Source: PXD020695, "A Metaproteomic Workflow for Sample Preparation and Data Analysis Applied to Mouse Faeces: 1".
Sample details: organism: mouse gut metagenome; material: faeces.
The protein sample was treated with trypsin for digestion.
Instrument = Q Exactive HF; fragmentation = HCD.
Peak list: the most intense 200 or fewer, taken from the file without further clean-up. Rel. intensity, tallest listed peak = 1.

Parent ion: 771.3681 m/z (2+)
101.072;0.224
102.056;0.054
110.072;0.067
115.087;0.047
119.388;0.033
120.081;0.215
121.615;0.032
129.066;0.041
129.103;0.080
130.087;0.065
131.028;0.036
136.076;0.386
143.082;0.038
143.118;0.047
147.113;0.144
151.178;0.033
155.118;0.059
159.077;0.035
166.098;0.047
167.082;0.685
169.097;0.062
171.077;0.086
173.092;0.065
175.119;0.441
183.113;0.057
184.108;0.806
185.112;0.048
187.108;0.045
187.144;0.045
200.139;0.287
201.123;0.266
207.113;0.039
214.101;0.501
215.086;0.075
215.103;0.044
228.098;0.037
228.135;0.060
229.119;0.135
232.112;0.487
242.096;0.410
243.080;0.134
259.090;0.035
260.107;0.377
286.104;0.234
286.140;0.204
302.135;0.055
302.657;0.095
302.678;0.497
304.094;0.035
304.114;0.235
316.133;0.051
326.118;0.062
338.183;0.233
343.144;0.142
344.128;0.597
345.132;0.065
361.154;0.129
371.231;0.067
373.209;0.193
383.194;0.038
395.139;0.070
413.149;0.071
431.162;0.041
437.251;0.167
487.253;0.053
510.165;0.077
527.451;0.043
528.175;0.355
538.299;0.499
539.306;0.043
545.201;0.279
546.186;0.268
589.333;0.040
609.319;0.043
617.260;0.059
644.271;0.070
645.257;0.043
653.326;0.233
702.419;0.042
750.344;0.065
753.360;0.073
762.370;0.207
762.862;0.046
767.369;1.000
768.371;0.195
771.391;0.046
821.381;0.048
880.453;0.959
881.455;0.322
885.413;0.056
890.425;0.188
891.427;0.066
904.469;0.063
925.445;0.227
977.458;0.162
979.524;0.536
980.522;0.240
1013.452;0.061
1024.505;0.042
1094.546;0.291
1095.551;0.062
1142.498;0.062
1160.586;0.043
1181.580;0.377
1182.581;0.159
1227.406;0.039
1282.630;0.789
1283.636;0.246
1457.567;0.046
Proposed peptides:
  QMTSDVINDTVYR (prob. 99%)
Monoisotopic mass: 1540.7192 Da
Mass error: +1.6 ppm
Residues whose order the peaks leave open: Q1-M2
Labelled peaks:
- a1, 101.072
- Imm-Y, 136.076
- y1, 175.119
- internal TV-H2O, 183.113
- internal DV-CO, 187.108
- internal IN-CO, 200.139
- internal TV, 201.123
- internal DV, 215.103
- internal IN, 228.135
- a2, 232.112
- b2-H2O, 242.096
- b2-NH3, 243.080
- b2, 260.107
- internal TSD-H2O, 286.104
- internal SDV, 302.135
- internal TSD, 304.114
- y2, 338.183
- b3-H2O, 343.144
- b3-NH3, 344.128
- b3-NH3 iso1, 345.132
- b3, 361.154
- b4-NH3, 431.162
- y3, 437.251
- y4, 538.299
- y4 iso1, 539.306
- b5-H2O, 545.201
- b5-NH3, 546.186
- b6-H2O, 644.271
- b6-NH3, 645.257
- y5, 653.326
- y6-NH3, 750.344
- y6, 767.369
- y6 iso1, 768.371
- y7, 880.453
- y7 iso1, 881.455
- y8, 979.524
- y8 iso1, 980.522
- y9, 1094.546
- y9 iso1, 1095.551
- y10, 1181.580
- y10 iso1, 1182.581
- y11, 1282.630
- y11 iso1, 1283.636